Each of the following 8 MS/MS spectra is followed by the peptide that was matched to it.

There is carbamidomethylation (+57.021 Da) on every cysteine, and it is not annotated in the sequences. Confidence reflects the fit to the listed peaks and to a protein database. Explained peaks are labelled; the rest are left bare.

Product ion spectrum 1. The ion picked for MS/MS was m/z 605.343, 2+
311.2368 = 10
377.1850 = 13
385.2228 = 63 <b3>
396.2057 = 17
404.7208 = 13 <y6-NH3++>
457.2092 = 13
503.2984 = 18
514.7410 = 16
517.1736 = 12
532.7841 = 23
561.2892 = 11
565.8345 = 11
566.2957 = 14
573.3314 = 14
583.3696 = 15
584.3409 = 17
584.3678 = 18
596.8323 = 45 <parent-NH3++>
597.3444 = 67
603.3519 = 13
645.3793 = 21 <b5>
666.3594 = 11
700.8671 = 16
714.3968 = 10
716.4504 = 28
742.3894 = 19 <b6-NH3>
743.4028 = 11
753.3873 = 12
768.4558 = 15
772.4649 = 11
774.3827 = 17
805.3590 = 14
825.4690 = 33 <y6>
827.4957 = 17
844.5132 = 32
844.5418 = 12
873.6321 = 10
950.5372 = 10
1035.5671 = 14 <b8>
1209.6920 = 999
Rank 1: RLDLFNLYR
Reliability: 90%
Modified residues: none | Calculated mass: 1208.6666 Da | Matched intensity: 12% | Residues whose order the peaks leave open: R1-D3, L4-F5, N6-Y8

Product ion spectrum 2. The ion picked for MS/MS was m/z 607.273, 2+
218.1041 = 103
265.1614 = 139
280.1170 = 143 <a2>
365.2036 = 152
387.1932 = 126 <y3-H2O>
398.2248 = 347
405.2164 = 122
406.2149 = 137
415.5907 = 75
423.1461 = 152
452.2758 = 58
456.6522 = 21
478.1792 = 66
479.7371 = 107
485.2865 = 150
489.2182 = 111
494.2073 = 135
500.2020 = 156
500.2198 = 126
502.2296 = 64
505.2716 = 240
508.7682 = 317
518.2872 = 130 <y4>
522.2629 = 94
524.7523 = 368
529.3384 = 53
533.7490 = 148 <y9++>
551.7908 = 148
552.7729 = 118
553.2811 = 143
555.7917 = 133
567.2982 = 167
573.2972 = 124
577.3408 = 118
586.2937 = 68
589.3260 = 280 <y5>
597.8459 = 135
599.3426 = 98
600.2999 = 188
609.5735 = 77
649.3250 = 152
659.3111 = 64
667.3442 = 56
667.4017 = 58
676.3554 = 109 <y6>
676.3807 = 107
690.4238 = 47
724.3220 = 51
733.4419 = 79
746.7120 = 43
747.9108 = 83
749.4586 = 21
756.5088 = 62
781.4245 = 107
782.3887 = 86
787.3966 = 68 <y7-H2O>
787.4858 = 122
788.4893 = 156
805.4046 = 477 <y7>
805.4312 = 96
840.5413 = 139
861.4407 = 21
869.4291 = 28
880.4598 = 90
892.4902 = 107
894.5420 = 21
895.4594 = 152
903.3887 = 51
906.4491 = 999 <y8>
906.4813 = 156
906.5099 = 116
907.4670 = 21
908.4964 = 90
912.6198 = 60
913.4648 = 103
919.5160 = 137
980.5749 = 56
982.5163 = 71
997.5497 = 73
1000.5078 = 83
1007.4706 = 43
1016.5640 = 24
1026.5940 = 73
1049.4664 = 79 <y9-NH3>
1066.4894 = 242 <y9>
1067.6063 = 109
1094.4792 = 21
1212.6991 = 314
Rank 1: FCTESAIEEK
Reliability: 99%
Modified residues: only the fixed ones | Calculated mass: 1212.5333 Da | Matched intensity: 25% | Residues whose order the peaks leave open: I7-K10

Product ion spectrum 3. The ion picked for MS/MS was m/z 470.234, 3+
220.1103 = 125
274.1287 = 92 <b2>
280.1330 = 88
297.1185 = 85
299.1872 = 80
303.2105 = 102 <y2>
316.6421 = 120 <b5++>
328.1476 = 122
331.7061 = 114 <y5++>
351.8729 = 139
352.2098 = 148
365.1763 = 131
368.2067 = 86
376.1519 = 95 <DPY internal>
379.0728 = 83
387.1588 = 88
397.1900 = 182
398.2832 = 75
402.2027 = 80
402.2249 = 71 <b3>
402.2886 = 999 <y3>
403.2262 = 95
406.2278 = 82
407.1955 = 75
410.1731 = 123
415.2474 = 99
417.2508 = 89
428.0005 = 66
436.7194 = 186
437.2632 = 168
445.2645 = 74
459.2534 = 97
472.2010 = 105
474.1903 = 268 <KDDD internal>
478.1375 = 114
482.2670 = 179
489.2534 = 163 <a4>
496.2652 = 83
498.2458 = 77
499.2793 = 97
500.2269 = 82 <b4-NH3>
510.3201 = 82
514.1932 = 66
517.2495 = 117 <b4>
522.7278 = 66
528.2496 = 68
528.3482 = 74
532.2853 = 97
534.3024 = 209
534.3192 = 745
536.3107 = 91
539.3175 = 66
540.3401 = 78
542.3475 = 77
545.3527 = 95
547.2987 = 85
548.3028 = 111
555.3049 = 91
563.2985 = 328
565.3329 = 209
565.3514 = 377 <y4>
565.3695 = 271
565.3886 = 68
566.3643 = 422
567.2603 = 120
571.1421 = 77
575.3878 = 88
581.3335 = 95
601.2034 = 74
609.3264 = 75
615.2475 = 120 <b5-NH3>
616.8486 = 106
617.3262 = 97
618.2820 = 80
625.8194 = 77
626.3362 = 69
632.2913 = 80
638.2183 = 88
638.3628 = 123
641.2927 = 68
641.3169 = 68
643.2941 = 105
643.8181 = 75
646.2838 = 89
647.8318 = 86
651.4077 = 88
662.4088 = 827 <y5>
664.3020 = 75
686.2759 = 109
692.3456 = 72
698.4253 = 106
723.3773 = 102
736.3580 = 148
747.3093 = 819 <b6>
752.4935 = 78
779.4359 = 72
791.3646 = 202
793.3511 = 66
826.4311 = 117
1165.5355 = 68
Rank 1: CLKDDDPYVRK
Reliability: 99%
Modified residues: only the fixed ones | Calculated mass: 1407.6816 Da | Matched intensity: 31% | Residues whose order the peaks leave open: C1-L2, R10-K11

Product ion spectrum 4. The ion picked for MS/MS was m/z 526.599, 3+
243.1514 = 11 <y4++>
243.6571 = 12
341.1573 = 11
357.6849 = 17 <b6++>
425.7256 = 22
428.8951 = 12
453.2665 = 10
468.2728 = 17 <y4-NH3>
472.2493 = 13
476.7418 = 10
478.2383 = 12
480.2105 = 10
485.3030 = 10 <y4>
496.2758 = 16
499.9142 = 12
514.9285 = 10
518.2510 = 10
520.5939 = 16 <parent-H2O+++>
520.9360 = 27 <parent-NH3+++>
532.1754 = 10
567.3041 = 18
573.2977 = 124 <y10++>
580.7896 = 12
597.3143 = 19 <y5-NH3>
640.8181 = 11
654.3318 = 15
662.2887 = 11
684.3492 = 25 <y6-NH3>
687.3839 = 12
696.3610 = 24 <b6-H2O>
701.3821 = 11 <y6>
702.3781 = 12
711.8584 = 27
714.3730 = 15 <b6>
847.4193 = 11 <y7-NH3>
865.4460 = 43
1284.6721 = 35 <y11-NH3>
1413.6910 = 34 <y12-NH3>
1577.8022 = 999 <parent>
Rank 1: FERPPSYSEGRPR
Reliability: 90%
Modified residues: none | Calculated mass: 1576.7746 Da | Matched intensity: 81% | Residues whose order the peaks leave open: F1-R3, P4-S6, S8-E9, G10-R13

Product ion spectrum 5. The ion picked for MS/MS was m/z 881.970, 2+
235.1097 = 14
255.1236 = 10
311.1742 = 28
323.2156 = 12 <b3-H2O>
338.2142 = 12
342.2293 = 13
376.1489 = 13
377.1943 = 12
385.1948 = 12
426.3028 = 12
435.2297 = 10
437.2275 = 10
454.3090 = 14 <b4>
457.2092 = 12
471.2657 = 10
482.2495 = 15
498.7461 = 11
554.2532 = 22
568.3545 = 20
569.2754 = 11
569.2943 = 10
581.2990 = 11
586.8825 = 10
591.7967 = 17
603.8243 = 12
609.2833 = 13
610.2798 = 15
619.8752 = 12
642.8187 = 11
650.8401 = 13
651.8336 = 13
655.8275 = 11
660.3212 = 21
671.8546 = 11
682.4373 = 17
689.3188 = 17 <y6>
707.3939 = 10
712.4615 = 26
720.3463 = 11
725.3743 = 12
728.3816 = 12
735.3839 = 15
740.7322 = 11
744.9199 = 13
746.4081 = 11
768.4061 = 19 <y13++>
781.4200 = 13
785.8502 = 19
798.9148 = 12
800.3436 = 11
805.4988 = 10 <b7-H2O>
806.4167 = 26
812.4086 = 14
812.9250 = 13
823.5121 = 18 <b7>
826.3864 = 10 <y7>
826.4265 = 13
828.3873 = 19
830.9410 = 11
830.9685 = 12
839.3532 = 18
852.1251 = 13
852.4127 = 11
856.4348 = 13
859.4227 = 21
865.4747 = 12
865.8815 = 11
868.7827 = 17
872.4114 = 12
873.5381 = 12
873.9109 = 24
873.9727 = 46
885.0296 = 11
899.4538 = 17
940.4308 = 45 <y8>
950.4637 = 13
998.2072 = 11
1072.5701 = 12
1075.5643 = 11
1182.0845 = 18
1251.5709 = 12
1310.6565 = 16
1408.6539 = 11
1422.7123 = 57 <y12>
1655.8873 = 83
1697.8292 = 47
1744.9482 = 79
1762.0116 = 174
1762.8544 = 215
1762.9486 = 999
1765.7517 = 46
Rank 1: VQIIQQINHDGEVNR
Reliability: 90%
Modified residues: none | Calculated mass: 1761.9122 Da | Matched intensity: 7% | Organism: Arabidopsis thaliana | Residues whose order the peaks leave open: V1-Q2, Q5-I7, D10-R15

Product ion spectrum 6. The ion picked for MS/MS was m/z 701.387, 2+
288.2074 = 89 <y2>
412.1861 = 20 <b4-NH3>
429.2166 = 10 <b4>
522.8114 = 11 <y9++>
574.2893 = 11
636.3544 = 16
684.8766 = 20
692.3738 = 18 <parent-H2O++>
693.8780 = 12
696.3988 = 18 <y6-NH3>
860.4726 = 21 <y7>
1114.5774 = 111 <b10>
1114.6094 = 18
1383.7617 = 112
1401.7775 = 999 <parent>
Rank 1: QTQALFGRPDIR
Reliability: 90%
Modified residues: none | Calculated mass: 1400.7524 Da | Matched intensity: 87% | Residues whose order the peaks leave open: Q1-Q3, F6-D10, I11-R12

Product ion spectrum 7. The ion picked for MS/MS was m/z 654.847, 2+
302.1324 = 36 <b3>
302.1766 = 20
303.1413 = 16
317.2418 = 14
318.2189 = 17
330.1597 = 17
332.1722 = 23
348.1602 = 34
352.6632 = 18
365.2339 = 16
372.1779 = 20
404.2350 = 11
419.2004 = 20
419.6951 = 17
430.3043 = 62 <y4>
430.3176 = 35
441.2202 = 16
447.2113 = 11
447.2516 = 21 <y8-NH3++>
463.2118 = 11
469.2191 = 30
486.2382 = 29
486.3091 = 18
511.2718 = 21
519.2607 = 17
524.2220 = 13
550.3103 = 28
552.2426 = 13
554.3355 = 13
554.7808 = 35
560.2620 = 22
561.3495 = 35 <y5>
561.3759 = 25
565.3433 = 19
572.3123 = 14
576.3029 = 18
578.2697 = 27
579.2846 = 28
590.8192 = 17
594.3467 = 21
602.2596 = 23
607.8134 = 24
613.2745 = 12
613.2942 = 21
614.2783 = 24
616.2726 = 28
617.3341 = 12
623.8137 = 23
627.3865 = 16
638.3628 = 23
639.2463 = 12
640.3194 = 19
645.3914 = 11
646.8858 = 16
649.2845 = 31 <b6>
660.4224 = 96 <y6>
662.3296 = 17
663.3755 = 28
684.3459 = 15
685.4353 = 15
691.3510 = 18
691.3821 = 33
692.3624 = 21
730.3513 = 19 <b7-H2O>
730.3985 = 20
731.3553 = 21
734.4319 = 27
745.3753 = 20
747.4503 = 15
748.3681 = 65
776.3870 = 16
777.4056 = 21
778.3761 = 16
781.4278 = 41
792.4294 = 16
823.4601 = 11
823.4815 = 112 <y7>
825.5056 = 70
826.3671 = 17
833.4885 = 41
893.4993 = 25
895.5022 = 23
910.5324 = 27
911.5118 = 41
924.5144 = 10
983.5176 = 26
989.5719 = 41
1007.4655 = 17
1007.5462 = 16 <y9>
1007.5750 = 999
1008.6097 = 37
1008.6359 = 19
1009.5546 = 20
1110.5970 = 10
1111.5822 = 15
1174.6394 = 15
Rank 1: SDVPSYVMLGIK
Reliability: 90%
Modified residues: none | Calculated mass: 1307.6795 Da | Matched intensity: 13% | Residues whose order the peaks leave open: S1-V3, P4-S5, L9-K12

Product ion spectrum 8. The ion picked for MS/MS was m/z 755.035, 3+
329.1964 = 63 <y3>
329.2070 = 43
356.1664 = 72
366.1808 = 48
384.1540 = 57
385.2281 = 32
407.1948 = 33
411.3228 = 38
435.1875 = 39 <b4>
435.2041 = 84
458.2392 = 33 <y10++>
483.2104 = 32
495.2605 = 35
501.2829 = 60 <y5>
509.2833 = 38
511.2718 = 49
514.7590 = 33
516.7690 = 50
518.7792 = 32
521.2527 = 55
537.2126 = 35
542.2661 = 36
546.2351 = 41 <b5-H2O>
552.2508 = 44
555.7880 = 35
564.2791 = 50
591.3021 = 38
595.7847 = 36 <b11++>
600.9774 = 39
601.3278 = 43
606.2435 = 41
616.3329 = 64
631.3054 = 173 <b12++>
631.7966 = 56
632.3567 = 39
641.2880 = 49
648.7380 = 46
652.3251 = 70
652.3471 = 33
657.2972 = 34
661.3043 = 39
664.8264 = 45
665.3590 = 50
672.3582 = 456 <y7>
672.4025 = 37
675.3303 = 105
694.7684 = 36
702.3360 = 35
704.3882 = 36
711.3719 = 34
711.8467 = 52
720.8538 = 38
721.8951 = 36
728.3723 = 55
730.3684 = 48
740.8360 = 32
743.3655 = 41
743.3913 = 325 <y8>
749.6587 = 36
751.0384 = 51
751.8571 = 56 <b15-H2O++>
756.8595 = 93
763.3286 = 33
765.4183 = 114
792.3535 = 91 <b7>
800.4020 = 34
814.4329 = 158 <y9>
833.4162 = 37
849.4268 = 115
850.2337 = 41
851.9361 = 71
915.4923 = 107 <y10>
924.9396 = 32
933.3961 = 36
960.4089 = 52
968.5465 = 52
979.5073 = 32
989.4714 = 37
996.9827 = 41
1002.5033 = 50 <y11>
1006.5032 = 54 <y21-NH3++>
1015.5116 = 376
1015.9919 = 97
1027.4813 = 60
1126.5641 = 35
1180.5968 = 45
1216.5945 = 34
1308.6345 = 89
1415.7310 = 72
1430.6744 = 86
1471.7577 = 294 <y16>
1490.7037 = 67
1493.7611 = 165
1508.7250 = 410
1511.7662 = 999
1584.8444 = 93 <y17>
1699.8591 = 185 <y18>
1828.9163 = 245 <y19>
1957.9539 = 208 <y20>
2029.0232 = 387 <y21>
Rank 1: SFAEEDIGRQGASTAAGNATPGR
Reliability: 90%
Modified residues: none | Calculated mass: 2262.0625 Da | Matched intensity: 36% | Residues whose order the peaks leave open: S1-F2, G8-G11, G17-N18, A19-T20, P21-R23

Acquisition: The sample was obtained from Arabidopsis thaliana. Enzyme: trypsin. Spectra from timsTOF Pro, fragmentation method CID.